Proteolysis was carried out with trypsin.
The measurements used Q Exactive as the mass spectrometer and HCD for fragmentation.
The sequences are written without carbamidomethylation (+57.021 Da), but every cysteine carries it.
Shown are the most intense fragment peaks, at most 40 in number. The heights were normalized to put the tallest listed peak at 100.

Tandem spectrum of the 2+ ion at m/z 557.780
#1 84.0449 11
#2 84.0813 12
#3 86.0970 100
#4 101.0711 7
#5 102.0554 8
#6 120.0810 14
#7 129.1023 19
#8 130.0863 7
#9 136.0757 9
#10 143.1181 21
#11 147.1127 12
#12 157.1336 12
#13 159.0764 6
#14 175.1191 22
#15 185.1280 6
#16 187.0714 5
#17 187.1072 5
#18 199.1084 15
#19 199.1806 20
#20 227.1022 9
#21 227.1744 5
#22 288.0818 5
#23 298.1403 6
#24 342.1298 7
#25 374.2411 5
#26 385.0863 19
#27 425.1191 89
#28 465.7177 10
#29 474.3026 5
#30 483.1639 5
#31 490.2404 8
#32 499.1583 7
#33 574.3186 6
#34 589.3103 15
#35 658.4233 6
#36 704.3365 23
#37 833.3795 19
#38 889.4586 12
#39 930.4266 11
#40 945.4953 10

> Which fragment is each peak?
Imm-E-H2O	84.0449
Imm-L/I	86.0970
Imm-E	102.0554
a2	157.1336
y1	175.1191
b2	185.1280
int(APE)	298.1403
int(PED)	342.1298
y7^2	465.7177
y3	490.2404
y4	589.3103
y5	704.3365
y6	833.3795
y7	930.4266

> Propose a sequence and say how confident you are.
LAPEDVWER
Chance of being right: 99%

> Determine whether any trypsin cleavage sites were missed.
Zero.

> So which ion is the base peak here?
The signal at m/z 86.0970 corresponds to Imm-L/I, namely the immonium ion of leucine or isoleucine.